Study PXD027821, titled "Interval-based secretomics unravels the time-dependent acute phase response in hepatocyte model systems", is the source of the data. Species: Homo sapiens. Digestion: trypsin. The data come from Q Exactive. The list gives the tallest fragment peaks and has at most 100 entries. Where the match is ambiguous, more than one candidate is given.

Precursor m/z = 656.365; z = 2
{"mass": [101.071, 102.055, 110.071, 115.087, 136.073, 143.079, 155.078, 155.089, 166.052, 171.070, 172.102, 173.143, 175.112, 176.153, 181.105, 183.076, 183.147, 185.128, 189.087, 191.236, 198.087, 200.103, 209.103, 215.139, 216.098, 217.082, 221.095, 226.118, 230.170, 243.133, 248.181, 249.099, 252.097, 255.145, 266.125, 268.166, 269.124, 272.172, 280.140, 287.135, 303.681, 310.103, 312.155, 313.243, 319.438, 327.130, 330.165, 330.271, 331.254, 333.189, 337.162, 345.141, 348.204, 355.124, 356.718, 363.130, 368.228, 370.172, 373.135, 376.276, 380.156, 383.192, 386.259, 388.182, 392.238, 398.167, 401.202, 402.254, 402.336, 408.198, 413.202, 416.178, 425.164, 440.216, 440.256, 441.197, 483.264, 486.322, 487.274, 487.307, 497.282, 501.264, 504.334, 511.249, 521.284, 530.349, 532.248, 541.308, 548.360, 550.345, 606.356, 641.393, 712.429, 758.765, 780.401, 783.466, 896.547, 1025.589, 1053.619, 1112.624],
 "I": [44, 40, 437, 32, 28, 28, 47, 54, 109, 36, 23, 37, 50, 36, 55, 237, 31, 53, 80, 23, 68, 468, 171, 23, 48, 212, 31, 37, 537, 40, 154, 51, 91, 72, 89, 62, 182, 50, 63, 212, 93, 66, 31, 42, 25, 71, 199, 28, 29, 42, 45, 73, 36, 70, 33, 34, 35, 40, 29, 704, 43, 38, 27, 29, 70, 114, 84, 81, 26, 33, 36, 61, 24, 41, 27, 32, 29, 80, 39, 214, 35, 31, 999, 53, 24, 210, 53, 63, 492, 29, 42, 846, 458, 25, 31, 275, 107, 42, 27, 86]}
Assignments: y1 +K[TMT6plex] = 376.276, y2 +Q = 504.334, y3 +H = 641.393, y4 +A = 712.429, y5 +A = 783.466, y5^2+ = 392.238, y6 +L = 896.547, y7 +E = 1025.589, y8 +S = 1112.624, b2 +AQ = 200.103, b3 +S = 287.135, b4 +E = 416.178, y2-18 = 486.322, y2-17 = 487.307, b2-17 = 183.076, b3-18 = 269.124, b4-18 = 398.167, b5-18 = 511.249, a4 = 388.182, internal LA = 185.128, internal SE-28 = 189.087, internal QS-18 = 198.087, internal AH = 209.103, internal EL-28 = 215.139, internal QS = 216.098, internal SE = 217.082, internal EL = 243.133, internal HQ = 266.125, internal AAH = 280.140, internal SEL-18 = 312.155, internal QSE-18 = 327.130, internal SEL = 330.165, internal AHQ = 337.162, internal QSE = 345.141, internal SELA = 401.202, internal AAHQ = 408.198, Imm-Q = 101.071, Imm-E = 102.055, Imm-H = 110.071, whole tag = 230.170
Best hit: AQSELAAHQK[TMT6plex] (firm)
Theoretical neutral mass: 1310.7146 Da
Explained intensity: 70%
Bonds covered: 8 of 9
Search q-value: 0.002
From protein: Proteasome subunit alpha type-1 (PSMA1, P25786)
Protein's organism: Homo sapiens
Precursor neutral mass: 1310.715 Da